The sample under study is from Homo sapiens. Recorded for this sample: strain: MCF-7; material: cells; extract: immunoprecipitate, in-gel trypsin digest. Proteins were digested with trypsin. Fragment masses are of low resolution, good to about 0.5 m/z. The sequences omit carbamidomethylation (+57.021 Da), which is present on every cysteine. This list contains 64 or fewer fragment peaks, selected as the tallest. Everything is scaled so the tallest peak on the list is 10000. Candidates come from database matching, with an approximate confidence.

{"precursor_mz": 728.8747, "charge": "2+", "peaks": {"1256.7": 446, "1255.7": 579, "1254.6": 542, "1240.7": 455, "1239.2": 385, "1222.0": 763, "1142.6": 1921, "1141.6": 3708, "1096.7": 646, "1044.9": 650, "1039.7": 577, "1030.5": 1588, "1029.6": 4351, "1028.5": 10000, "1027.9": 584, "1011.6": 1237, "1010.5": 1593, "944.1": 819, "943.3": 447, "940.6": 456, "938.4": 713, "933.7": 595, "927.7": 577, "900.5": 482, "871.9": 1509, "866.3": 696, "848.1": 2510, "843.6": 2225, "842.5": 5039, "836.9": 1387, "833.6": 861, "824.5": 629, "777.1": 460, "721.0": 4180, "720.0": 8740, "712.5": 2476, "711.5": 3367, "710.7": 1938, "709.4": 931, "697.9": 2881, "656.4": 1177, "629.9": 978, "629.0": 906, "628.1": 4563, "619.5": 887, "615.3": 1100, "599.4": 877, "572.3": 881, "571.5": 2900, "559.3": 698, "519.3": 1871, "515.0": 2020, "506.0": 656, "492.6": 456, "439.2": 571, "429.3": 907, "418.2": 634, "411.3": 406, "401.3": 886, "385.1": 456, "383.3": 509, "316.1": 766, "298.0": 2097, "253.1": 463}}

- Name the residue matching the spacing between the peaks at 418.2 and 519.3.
  Difference 101.1, in line with threonine (T) (residue mass 101.0).

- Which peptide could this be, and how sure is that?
  TTIIWDAHTGE[Methyl]AK
Assignment confidence: high, 85%
Other candidates: anything else (very low, 15%)

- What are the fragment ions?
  {"b3": 316.1, "a4": 401.3, "b4-H2O": 411.3, "y4": 418.2, "b4": 429.3, "y9^2": 515.0, "y5": 519.3, "y10^2": 571.5, "b5": 615.3, "y11^2": 628.1, "y6": 656.4, "y7-H2O": 709.4, "parent-H2O^2": 720.0, "y8-H2O": 824.5, "y8": 842.5, "y8 isotope": 843.6, "b8": 938.4, "y9-H2O": 1010.5, "y9-H2O isotope": 1011.6, "y9": 1028.5, "y9 isotope": 1029.6, "b9": 1039.7, "b10": 1096.7, "y10": 1141.6, "y10 isotope": 1142.6, "y11": 1254.6}

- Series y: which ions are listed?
  y4, y5, y6, y8, y9, y10 and y11.